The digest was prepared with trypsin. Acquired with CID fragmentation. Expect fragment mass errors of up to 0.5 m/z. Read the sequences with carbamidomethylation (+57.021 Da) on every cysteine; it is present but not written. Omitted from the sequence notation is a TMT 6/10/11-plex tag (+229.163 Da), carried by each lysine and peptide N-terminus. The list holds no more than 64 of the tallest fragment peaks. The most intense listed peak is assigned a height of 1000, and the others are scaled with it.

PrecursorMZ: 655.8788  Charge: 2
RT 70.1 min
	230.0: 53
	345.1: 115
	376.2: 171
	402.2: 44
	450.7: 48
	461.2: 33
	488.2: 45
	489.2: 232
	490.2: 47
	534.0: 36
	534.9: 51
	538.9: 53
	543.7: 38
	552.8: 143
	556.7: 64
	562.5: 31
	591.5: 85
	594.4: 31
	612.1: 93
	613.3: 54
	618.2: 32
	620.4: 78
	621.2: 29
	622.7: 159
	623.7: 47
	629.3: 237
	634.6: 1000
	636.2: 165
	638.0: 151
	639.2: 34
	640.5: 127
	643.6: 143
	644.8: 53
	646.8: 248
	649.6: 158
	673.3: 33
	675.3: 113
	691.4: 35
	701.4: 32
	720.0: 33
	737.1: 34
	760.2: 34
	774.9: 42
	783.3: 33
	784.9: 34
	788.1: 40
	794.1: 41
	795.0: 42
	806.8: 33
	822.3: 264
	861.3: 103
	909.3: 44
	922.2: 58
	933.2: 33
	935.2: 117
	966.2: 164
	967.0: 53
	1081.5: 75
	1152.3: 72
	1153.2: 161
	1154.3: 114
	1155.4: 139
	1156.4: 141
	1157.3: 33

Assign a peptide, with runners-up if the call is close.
{"DGSWFLK": 0.95}

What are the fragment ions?
b1 = 345.1 | y1 = 376.2 | b2 = 402.2 | a3 = 461.2 | y2 or b3 = 489.2 | y3-H2O = 618.2 | y3 = 636.2 | precursor-H2O++ = 646.8 | b4 = 675.3 | b5 or y4 = 822.3 | y5 = 909.3 | b6 = 935.2

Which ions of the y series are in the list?
y1, y3 and y5.

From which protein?
Disks large-associated protein 2 (Dlgap2, Q8BJ42), residues 871 to 877.